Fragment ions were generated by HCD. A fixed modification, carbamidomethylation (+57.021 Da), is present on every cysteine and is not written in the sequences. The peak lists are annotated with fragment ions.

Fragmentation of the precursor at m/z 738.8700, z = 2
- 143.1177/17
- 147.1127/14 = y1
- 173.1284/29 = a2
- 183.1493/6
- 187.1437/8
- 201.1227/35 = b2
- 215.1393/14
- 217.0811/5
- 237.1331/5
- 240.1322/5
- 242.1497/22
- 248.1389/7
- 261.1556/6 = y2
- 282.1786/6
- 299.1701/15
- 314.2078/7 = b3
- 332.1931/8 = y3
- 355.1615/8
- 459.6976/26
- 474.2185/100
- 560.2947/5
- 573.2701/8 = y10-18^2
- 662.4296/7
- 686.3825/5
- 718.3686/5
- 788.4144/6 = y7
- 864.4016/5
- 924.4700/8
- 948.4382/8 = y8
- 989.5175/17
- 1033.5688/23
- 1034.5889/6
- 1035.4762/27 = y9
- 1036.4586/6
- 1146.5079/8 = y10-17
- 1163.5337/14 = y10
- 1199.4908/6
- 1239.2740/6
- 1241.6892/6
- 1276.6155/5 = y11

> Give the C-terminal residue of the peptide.
K, lysine.

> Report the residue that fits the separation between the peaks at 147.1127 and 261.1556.
Subtraction gives 114.0429, which matches the residue mass of asparagine (N) (114.0429).

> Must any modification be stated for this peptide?
No, nothing to report.

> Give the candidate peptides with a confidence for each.
SLLQSCDLEVANK, firm

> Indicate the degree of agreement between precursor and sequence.
The m/z calculates to 738.8718, so the error is -2.4 ppm.

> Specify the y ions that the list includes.
y1, y2, y3, y7, y8, y9, y10 and y11.

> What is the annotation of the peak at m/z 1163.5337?
The peak at m/z 1163.5337 is y10: the last 10 residues (QSCDLEVANK), charge 1+.

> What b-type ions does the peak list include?
b2 and b3.